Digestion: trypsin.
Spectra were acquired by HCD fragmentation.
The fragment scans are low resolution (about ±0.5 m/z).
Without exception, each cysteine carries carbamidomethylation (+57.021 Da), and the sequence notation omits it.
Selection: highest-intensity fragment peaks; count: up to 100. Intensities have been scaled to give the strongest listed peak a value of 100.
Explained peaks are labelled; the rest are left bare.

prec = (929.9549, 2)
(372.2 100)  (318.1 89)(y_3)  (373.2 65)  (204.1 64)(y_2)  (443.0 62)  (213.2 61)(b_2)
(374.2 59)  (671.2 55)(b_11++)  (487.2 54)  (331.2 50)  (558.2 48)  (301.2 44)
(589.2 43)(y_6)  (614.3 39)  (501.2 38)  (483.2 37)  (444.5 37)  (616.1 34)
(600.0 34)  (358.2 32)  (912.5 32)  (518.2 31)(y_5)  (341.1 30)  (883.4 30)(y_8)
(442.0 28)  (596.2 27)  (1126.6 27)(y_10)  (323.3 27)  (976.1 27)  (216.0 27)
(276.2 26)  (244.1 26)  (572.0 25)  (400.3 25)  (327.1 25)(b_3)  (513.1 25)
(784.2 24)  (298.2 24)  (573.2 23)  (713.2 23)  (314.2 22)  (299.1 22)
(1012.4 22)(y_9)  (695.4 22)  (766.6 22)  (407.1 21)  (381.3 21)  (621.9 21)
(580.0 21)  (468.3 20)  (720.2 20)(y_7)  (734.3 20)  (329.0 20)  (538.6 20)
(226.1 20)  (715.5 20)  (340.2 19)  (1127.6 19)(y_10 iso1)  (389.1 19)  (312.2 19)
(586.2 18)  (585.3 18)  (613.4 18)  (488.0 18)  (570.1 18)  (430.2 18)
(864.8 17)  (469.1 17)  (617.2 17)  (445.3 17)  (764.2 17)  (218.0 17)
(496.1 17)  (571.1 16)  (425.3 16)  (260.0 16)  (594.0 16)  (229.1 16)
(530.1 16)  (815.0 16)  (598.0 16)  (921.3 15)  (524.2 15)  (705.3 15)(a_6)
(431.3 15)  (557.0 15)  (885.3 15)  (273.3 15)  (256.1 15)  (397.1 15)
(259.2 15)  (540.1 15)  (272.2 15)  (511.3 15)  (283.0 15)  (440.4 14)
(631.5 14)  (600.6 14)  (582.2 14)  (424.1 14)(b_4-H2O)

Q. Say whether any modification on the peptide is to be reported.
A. No reportable modification.

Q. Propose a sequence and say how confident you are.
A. IVNDKYNEYMASINGK
Confidence: 99%

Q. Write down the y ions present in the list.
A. y2, y3, y5, y6, y7, y8, y9 and y10.

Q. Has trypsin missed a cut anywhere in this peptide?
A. 1, namely after K5.

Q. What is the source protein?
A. Protein YwqH (ywqH, P96720), residues 80 to 95.

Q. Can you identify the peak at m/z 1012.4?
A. m/z 1012.4 = y_9; the last 9 residues (EYMASINGK), charge 1+.